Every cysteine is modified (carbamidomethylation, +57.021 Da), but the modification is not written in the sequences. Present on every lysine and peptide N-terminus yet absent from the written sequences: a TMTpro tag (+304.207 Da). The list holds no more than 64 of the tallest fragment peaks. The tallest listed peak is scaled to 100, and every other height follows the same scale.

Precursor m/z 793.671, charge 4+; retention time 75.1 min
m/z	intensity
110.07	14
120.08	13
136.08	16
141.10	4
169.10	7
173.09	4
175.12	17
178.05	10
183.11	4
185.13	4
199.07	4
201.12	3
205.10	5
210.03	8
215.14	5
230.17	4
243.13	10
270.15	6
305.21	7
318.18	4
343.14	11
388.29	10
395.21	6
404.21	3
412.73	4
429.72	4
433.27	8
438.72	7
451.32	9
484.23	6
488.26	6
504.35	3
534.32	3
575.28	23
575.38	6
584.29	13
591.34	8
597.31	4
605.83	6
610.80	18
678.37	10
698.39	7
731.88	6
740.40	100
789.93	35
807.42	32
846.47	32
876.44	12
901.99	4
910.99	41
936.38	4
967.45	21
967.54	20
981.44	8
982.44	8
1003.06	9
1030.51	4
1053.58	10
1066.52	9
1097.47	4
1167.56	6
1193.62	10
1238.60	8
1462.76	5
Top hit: QTGSECVTAIEIVPATPAGMRPAANVAR (0.99)
Theoretical neutral mass: 3170.6501 Da | Cleavages seen: 16 of 27 | From protein: Muscarinic acetylcholine receptor M4 (Chrm4, P32211) | Organism: Mus musculus | Measured neutral mass: 3170.655 Da | Residues whose order the peaks leave open: P14-T16, P17-R21, P22-A27
Peak identities: 141.10: int(PA-CO), 169.10: int(PA), 173.09: int(TA), 175.12: y_1, 183.11: int(VT-H2O), 185.13: int(AI), 201.12: int(VT), 215.14: int(IE-CO), 243.13: int(IE), 270.15: int(PAT), 305.21: cleaved tag, 433.27: b_1, 534.32: b_2, 591.34: b_3, 597.31: y_12-NH3^2, 605.83: y_12^2, 678.37: b_4, 698.39: y_7, 731.88: y_15-NH3^2, 740.40: y_15^2, 789.93: y_16^2, 807.42: b_5, 846.47: y_17^2, 901.99: y_18-H2O^2, 910.99: y_18^2, 967.45: b_6, 967.54: y_19^2, 1003.06: y_20^2, 1053.58: y_21^2, 1066.52: b_7, 1167.56: b_8, 1193.62: y_12-NH3, 1238.60: b_9, 1462.76: y_15-NH3

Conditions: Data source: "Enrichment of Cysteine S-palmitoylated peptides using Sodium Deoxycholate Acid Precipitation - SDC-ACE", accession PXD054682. Organisms in this study: Acyrthosiphon pisum and Mus musculus. Sample conditions: material: tissue membrane protein fraction (pooled TMT mix of six tissues); tmt channels: kidney, heart, brain, liver, brown adipose tissue, white adipose tissue (2 replicates each), tissue mixture; extract: SDC-ACE enriched de-palmitoylated peptides; method: TMTpro labelling, high pH RP fractionation, Orbitrap Exploris 480, HCD; fraction: high pH fraction 04. Digestion enzyme: trypsin. Fragmentation method: HCD.